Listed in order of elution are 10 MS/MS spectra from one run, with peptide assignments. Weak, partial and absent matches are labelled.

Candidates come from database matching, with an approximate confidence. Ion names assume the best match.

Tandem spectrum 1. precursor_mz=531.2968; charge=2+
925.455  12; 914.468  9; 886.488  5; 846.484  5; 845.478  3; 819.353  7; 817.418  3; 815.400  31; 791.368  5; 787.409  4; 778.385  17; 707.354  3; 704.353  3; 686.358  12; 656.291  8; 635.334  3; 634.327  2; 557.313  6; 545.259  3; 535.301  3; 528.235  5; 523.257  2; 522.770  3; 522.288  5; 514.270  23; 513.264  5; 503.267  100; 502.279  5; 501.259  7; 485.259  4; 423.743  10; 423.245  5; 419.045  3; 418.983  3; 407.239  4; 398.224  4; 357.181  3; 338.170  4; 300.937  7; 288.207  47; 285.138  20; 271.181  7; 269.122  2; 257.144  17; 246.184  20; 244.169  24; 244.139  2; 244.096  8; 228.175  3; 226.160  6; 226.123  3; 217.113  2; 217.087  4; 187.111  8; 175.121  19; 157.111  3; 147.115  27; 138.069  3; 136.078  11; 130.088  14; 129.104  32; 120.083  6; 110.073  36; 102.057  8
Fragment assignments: 147.115 y1; 246.184 y2; 557.313 b5; 686.358 b6; 815.400 b7; 914.468 b8; 129.104 y1-H2O; 130.088 y1-NH3; 228.175 y2-H2O; 787.409 a7; 102.057 imm. E
Interpretation: RESAIEEVK isolated at M+1
Conf.: confident
Close rivals: none found

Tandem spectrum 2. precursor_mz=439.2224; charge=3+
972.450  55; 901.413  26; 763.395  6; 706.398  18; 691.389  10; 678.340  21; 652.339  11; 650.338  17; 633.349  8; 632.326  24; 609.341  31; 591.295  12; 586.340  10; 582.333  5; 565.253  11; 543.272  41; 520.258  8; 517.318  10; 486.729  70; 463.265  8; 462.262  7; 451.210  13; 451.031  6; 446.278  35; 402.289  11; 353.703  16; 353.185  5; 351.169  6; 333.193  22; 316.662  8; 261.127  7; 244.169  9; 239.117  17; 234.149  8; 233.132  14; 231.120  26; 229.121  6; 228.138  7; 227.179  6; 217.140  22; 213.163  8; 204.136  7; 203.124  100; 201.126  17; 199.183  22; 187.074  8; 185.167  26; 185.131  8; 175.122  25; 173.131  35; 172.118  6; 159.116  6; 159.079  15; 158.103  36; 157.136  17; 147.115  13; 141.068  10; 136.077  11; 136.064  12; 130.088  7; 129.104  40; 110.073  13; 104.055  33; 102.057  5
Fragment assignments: 175.122 y1; 402.289 y3; 517.318 y4; 901.413 y8; 451.210 y8(2+); 972.450 y9; 486.729 y9(2+); 543.272 y10(2+); 231.120 b2; 203.124 a2; 104.055 imm. M
Interpretation: MVIAN[Ammonia-loss]GDDDKVR
Conf.: leaning
Close rivals: none found

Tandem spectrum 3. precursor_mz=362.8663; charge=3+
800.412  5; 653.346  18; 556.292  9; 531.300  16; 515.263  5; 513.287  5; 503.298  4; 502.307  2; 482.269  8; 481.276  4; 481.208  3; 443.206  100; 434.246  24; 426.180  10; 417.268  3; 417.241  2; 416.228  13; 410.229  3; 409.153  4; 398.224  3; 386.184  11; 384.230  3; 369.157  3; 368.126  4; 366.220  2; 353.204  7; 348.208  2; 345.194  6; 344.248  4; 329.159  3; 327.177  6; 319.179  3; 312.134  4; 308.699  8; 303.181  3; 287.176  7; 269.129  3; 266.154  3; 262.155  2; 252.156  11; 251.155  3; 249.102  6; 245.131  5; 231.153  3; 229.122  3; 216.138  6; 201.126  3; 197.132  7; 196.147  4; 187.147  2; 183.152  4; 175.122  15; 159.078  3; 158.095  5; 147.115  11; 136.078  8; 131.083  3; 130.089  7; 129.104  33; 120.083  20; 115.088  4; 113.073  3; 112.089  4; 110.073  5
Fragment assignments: 175.122 y1; 329.159 y3; 386.184 y4; 443.206 y5; 556.292 y6; 653.346 y7; 327.177 y7(2+); 800.412 y8; 159.078 b2; 287.176 b3; 434.246 b4; 531.300 b5; 266.154 b5(2+); 158.095 y1-NH3; 312.134 y3-NH3; 369.157 y4-NH3; 426.180 y5-NH3; 513.287 b5-H2O; 131.083 a2; 216.138 SK internal; 245.131 FP internal; 112.089 imm. R-NH3; 120.083 imm. F
Interpretation: ASKFPLGGN[Ammonia-loss]GR
Conf.: leaning
Close rivals: none found

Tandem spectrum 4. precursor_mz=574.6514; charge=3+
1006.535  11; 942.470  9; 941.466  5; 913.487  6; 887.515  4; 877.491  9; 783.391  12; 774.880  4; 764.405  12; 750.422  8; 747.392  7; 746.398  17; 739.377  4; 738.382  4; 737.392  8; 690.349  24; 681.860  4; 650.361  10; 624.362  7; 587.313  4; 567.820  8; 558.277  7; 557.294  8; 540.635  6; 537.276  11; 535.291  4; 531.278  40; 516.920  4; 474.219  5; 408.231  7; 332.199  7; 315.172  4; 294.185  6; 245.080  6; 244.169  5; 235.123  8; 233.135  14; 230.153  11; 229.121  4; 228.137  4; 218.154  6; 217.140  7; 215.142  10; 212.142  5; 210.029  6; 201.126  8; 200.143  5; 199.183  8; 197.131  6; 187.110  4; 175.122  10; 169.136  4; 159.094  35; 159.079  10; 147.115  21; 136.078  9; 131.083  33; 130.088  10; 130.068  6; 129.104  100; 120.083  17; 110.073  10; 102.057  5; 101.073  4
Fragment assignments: 147.115 y1; 294.185 y2; 408.231 y3; 537.276 y4; 650.361 y5; 764.405 y6; 877.491 y7; 1006.535 y8; 567.820 y9(2+); 624.362 y10(2+); 746.398 y12(2+); 540.635 y13(3+); 230.153 b2; 587.313 b5; 129.104 y1-H2O; 130.088 y1-NH3; 737.392 y12-H2O(2+); 212.142 b2-H2O; 102.057 imm. E; 120.083 imm. F
Interpretation: TKEDIKELNIENFK isolated at M+1
Conf.: confident
Close rivals: none found

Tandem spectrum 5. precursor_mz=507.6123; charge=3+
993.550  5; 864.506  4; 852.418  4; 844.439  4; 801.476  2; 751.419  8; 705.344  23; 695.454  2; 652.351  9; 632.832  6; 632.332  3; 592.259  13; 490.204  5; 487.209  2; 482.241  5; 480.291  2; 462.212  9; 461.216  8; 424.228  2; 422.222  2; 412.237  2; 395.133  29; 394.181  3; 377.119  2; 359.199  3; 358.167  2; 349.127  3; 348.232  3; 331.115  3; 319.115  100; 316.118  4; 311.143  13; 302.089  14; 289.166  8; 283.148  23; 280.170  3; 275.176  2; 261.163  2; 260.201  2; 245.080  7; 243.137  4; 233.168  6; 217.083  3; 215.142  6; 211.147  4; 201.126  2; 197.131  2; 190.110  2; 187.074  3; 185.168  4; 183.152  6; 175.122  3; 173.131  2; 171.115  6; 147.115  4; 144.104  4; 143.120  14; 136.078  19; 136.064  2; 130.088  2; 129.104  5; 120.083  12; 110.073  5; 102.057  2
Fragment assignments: 147.115 y1; 482.241 y4; 652.351 y6; 751.419 y7; 864.506 y8; 993.550 y9; 171.115 b2; 129.104 y1-H2O; 130.088 y1-NH3; 289.166 y5-H2O(2+); 143.120 a2; 102.057 imm. E; 110.073 imm. H
Interpretation: VADEIEIVGIHD[Dehydrated]TK
Conf.: doubtful
Close rivals: VADEIEIVGIHDT[Dehydrated]K (doubtful)
Too few site-determining ions to place the modification firmly.

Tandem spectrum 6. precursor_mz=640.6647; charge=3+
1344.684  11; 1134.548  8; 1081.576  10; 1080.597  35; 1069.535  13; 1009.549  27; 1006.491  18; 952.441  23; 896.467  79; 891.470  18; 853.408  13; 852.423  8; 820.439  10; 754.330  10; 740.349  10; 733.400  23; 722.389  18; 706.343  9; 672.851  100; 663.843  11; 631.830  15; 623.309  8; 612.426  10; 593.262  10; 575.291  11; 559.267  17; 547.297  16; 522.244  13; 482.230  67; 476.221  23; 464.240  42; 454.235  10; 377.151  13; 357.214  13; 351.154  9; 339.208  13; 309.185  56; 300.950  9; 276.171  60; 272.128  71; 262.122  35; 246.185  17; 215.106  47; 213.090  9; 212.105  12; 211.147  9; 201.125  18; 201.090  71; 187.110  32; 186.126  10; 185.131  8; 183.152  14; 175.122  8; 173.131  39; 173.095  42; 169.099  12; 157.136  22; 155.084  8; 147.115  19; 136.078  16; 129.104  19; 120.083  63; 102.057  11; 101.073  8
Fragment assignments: 175.122 y1; 276.171 y2; 593.262 y5; 706.343 y6; 891.470 y8; 1006.491 y9; 1134.548 y10; 1344.684 y12; 672.851 y12(2+); 722.389 y13(2+); 215.106 b2; 476.221 b4; 575.291 b5; 559.267 y10-NH3(2+); 663.843 y12-H2O(2+); 896.467 b8-NH3; 187.110 a2; 547.297 a5; 339.208 PLQ internal; 377.151 DFN internal; 454.235 PLQD internal; 101.073 imm. Q; 120.083 imm. F
Interpretation: VDFNVPLQDGKISDDTR isolated at M+1
Conf.: confident
Close rivals: none found

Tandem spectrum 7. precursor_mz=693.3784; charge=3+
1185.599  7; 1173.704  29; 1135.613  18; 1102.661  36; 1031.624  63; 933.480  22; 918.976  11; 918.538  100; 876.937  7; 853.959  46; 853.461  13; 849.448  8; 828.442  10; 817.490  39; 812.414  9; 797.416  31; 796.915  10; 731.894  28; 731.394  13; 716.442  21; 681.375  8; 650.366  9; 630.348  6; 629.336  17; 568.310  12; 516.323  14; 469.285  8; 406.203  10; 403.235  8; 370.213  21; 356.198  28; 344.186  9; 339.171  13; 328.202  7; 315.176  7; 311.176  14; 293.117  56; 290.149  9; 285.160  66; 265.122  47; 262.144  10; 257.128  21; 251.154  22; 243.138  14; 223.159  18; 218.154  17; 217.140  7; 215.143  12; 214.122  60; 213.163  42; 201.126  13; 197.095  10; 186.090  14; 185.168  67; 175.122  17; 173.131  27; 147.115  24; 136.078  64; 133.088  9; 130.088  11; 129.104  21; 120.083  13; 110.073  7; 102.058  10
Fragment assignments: 147.115 y1; 812.414 y13(2+); 876.937 y14(2+); 933.480 y15(2+); 213.163 b2; 129.104 y1-H2O; 130.088 y1-NH3; 185.168 a2; 102.058 imm. E; 120.083 imm. F
Interpretation: IVLETLEDKNFEW[Oxidation]ANLK
Conf.: doubtful
Close rivals: none found

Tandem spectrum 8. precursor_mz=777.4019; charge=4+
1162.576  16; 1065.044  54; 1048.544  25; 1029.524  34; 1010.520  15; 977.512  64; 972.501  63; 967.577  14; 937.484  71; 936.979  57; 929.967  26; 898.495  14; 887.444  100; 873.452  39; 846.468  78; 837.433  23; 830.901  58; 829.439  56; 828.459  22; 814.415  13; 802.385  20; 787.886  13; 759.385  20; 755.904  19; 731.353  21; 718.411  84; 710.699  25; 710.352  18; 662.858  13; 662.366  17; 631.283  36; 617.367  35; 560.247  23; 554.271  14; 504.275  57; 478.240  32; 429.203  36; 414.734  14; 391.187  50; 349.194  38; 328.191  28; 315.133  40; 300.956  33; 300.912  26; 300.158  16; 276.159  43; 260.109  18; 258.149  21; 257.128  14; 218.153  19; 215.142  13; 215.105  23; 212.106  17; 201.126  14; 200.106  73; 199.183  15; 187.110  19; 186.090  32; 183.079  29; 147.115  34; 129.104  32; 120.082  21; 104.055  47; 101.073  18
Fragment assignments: 147.115 y1; 276.159 y2; 391.187 y3; 504.275 y4; 617.367 y5; 718.411 y6; 846.468 y7; 977.512 y8; 1048.544 y9; 759.385 y27(4+); 200.106 b2; 315.133 b3; 802.385 b14(2+); 830.901 b15(2+); 554.271 b15(3+); 887.444 b16(2+); 936.979 b17(2+); 972.501 b18(2+); 1029.524 b19(2+); 1065.044 b20(2+); 129.104 y1-H2O; 258.149 y2-H2O; 828.459 y7-H2O; 829.439 y7-NH3; 414.734 y7-H2O(2+); 183.079 b2-NH3; 186.090 AN internal; 215.142 TI internal; 257.128 ANA internal; 260.109 MQ internal; 300.158 ELG internal; 328.191 DIV internal; 101.073 imm. Q; 104.055 imm. M; 937.484 b17(2+) 13C
Interpretation: AQDIVQVHDM[Oxidation]AHELGIVANAMQTIIDEK isolated at M+1
Conf.: fairly confident
Close rivals: none found

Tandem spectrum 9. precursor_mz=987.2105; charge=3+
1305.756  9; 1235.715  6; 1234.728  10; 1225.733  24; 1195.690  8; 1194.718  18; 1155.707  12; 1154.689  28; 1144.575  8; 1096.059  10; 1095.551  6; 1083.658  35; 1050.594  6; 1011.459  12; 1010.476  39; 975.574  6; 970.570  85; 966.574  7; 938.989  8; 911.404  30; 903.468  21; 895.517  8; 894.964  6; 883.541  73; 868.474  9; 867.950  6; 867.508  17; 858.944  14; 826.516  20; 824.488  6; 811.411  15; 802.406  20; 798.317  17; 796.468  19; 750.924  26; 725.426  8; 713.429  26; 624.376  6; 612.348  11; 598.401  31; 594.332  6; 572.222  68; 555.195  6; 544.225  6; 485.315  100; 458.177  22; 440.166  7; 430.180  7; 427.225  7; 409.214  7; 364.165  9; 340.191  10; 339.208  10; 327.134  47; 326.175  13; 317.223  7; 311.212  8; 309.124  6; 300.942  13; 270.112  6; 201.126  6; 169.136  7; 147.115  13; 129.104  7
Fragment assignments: 147.115 y1; 317.223 y3; 485.315 y5; 598.401 y6; 713.429 y7; 826.516 y8; 883.541 y9; 970.570 y10; 1083.658 y11; 1154.689 y12; 1225.733 y13; 975.574 y20(2+); 1194.718 y24(2+); 270.112 b3; 327.134 b4; 458.177 b5; 572.222 b6; 798.317 b8; 911.404 b9; 1010.476 b10; 811.411 b16(2+); 867.950 b17(2+); 903.468 b18(2+); 938.989 b19(2+); 129.104 y1-H2O; 966.574 y20-H2O(2+); 309.124 b4-H2O; 440.166 b5-H2O; 555.195 b6-NH3; 802.406 b16-H2O(2+); 858.944 b17-H2O(2+); 894.964 b18-NH3(2+); 430.180 a5; 544.225 a6; 201.126 IS internal; 326.175 PVE internal; 339.208 IPAG internal; 340.191 PEL internal; 427.225 PVET internal; 624.376 PELVGK internal
Interpretation: [Delta:H(2)C(2)]-EGGGMNPELVGKPVETLAAISGLDIPAGIK
Conf.: fairly confident
Close rivals: none found

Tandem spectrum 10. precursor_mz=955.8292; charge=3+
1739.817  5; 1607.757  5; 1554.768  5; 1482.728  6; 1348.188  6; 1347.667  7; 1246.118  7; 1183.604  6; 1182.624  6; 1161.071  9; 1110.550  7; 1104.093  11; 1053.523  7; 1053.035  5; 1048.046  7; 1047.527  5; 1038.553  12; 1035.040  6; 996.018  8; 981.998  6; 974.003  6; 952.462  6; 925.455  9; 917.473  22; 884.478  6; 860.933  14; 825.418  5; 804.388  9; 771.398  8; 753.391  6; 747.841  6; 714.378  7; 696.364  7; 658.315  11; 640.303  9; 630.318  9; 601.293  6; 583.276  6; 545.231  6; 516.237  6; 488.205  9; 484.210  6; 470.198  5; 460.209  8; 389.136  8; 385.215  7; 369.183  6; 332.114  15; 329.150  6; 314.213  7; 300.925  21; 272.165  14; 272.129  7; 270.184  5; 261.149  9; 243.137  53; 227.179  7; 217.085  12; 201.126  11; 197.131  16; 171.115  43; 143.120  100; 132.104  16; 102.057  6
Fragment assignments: 132.104 y1; 261.149 y2; 1183.604 y10; 1482.728 y13; 1739.817 y16; 1047.527 y19(2+); 1104.093 y20(2+); 1347.667 y25(2+); 171.115 b2; 272.165 b3; 658.315 b7; 771.398 b8; 884.478 b9; 1246.118 b24(2+); 243.137 y2-H2O; 583.276 y10-H2O(2+); 925.455 y17-H2O(2+); 981.998 y18-H2O(2+); 1038.553 y19-H2O(2+); 369.183 b4-H2O; 484.210 b5-H2O; 640.303 b7-H2O; 753.391 b8-H2O; 143.120 a2; 630.318 a7; 217.085 TD internal; 227.179 LL internal; 270.184 GVL internal; 272.129 DGV internal; 329.150 AAGE internal; 332.114 TDD internal; 385.215 DGVL internal; 389.136 TDDG internal; 102.057 imm. E
Interpretation: GITDDGVLLLQDAAGEIHHVYSADIEI isolated at M+1
Conf.: fairly confident
Close rivals: none found

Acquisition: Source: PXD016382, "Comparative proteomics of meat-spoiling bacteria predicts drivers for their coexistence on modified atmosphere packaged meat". Sample details: material: bacterial cells; medium: meat simulation medium; time: exponential growth phase. Peptides were generated by digestion with trypsin. Acquisition: HCD on Q Exactive HF-X.